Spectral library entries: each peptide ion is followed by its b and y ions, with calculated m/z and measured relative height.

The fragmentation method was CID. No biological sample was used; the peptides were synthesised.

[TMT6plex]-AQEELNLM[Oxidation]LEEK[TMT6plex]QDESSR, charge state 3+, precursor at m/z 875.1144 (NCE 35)
478.226: 1000 [y4] | 539.788: 333 [y7^2] | 604.309: 333 [y8^2] | 687.351: 333 [b4] | 914.478: 333 [b6]
1073.559: 1000 [b14^2] | 1138.080: 333 [b15^2]

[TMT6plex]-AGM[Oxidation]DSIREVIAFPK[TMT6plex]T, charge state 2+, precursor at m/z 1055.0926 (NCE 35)
574.376: 750 [y3] | 620.291: 167 [b4] | 721.445: 333 [y4] | 745.451: 833 [y11^2] | 768.408: 83 [b12^2]
792.482: 250 [y5] | 905.566: 167 [y6] | 976.508: 500 [b7] | 995.563: 1000 [b14^2] | 1004.634: 333 [y7]
1317.703: 167 [b10] | 1388.740: 167 [b11] | 1489.894: 250 [y11] | 1535.809: 333 [b12]

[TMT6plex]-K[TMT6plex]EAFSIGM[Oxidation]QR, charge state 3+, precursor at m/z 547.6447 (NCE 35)
175.119: 80 [y1] | 225.610: 10 [y3^2] | 294.218: 130 [b1^2] | 303.178: 80 [y2] | 310.663: 20 [y5^2]
358.739: 1000 [b2^2] | 394.258: 600 [b3^2] | 450.213: 20 [y3] | 467.792: 430 [b4^2] | 507.234: 330 [y4]
511.308: 490 [b5^2] | 567.850: 280 [b6^2] | 587.428: 30 [b1] | 596.361: 450 [b7^2] | 620.318: 90 [y5]
669.878: 240 [b8^2] | 707.350: 210 [y6] | 716.471: 20 [b2] | 733.908: 240 [b9^2] | 787.508: 20 [b3]
854.419: 140 [y7] | 925.456: 140 [y8] | 934.576: 20 [b4] | 1021.608: 20 [b5] | 1054.499: 20 [y9]
1134.692: 10 [b6]

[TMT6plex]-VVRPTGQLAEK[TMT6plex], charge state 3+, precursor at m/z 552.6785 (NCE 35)
188.642: 20 [y1^2] | 292.708: 90 [b3^2] | 329.239: 130 [b1] | 345.223: 20 [y4^2] | 376.276: 450 [y1]
391.758: 30 [b5^2] | 420.269: 150 [b6^2] | 428.307: 130 [b2] | 484.298: 190 [b7^2] | 488.287: 30 [y7^2]
505.318: 500 [y2] | 536.814: 340 [y8^2] | 540.840: 140 [b8^2] | 576.355: 1000 [y3] | 584.408: 70 [b3]
614.864: 40 [y9^2] | 640.880: 260 [b10^2] | 664.398: 250 [y10^2] | 689.440: 330 [y4] | 782.509: 10 [b5]
817.498: 30 [y5] | 839.530: 30 [b6] | 874.520: 60 [y6] | 967.589: 50 [b7] | 975.567: 10 [y7]
1072.620: 100 [y8] | 1080.673: 30 [b8] | 1151.710: 40 [b9] | 1280.752: 40 [b10]

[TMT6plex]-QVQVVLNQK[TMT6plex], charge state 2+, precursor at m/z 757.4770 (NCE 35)
358.229: 889 [b1] | 376.276: 481 [y1] | 457.297: 593 [b2] | 504.334: 259 [y2] | 585.356: 926 [b3]
618.377: 667 [y3] | 684.424: 963 [b4] | 731.461: 889 [y4] | 783.493: 741 [b5] | 830.530: 1000 [y5]
896.577: 519 [b6] | 929.598: 593 [y6] | 1010.620: 222 [b7] | 1057.657: 815 [y7] | 1138.678: 444 [b8]
1156.725: 815 [y8]

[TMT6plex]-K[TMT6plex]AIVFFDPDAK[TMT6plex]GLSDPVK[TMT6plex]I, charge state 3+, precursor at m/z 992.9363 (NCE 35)
489.360: 50 [y2] | 587.428: 40 [b1] | 588.428: 10 [y3] | 640.394: 40 [b7^2] | 658.465: 20 [b2]
685.481: 420 [y4] | 707.955: 30 [y9^2] | 743.474: 300 [y10^2] | 746.434: 20 [b9^2] | 771.549: 50 [b3]
800.508: 30 [y5] | 800.987: 80 [y11^2] | 849.514: 1000 [y12^2] | 870.618: 90 [b4] | 887.540: 30 [y6]
907.027: 30 [y13^2] | 960.582: 150 [b11^2] | 1017.686: 20 [b5] | 1045.635: 30 [b13^2] | 1054.096: 10 [y15^2]
1057.646: 30 [y8] | 1089.151: 20 [b14^2] | 1103.630: 20 [y16^2] | 1146.664: 530 [b15^2] | 1164.755: 20 [b6]
1195.690: 20 [y18^2] | 1244.725: 30 [b17^2] | 1279.781: 570 [b7] | 1491.861: 80 [b9] | 1698.020: 10 [y12]

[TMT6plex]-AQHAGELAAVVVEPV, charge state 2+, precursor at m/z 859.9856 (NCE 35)
301.207: 10 [b1] | 344.182: 10 [y3] | 468.759: 30 [b7^2] | 504.277: 110 [b8^2] | 539.796: 450 [b9^2]
542.318: 30 [y5] | 566.325: 10 [b3] | 589.330: 520 [b10^2] | 637.362: 10 [b4] | 638.864: 510 [b11^2]
641.387: 20 [y6] | 645.856: 30 [y13^2] | 688.398: 410 [b12^2] | 712.424: 10 [y7] | 752.920: 1000 [b13^2]
801.446: 100 [b14^2] | 823.426: 20 [b6] | 936.510: 60 [b7] | 1007.547: 30 [b8] | 1078.584: 40 [b9]
1177.653: 110 [b10] | 1276.721: 50 [b11] | 1375.790: 60 [b12] | 1504.832: 60 [b13]

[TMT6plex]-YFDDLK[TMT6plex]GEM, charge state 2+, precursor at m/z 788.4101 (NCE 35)
393.234: 160 [b1] | 540.302: 90 [b2] | 620.853: 390 [b6^2] | 649.363: 180 [b7^2] | 655.329: 850 [b3]
693.380: 120 [y4] | 713.885: 650 [b8^2] | 770.356: 1000 [b4] | 806.464: 770 [y5] | 883.440: 70 [b5]
921.491: 740 [y6] | 1036.518: 140 [y7] | 1183.587: 260 [y8]

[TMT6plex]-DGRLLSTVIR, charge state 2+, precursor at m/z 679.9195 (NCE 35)
345.197: 60 [b1] | 392.748: 20 [b5^2] | 402.219: 10 [b2] | 488.319: 10 [y4] | 507.825: 1000 [y9^2]
536.322: 30 [b8^2] | 558.320: 20 [b3] | 575.351: 20 [y5] | 592.864: 50 [b9^2] | 688.435: 20 [y6]
784.488: 10 [b5] | 801.519: 30 [y7] | 1014.642: 60 [y9] | 1071.636: 20 [b8] | 1184.720: 80 [b9]

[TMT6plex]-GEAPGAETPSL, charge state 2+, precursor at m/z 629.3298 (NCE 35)
219.134: 20 [y2] | 316.187: 580 [y3] | 416.234: 190 [b2] | 417.234: 210 [y4] | 487.271: 210 [b3]
546.277: 50 [y5] | 584.324: 40 [b4] | 617.314: 10 [y6] | 641.346: 20 [b5] | 712.383: 50 [b6]
771.388: 210 [y8] | 841.425: 230 [b7] | 842.425: 100 [y9] | 942.473: 1000 [b8]

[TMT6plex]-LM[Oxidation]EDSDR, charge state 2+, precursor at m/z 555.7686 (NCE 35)
175.119: 310 [y1] | 290.146: 20 [y2] | 343.254: 90 [b1] | 377.178: 1000 [y3] | 490.290: 70 [b2]
492.205: 190 [y4] | 619.332: 130 [b3] | 621.247: 20 [y5] | 734.359: 810 [b4] | 768.283: 50 [y6]
821.391: 50 [b5] | 936.418: 580 [b6]

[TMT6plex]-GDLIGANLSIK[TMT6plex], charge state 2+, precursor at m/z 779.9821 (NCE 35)
376.276: 520 [y1] | 402.219: 1000 [b2] | 489.360: 190 [y2] | 515.303: 720 [b3] | 576.392: 360 [y3]
628.387: 530 [b4] | 685.408: 260 [b5] | 689.476: 170 [y4] | 756.445: 150 [b6] | 803.519: 280 [y5]
870.488: 310 [b7] | 874.556: 170 [y6] | 931.577: 940 [y7] | 983.572: 250 [b8] | 1044.661: 310 [y8]
1070.604: 210 [b9] | 1157.745: 420 [y9] | 1183.688: 130 [b10] | 1272.772: 40 [y10]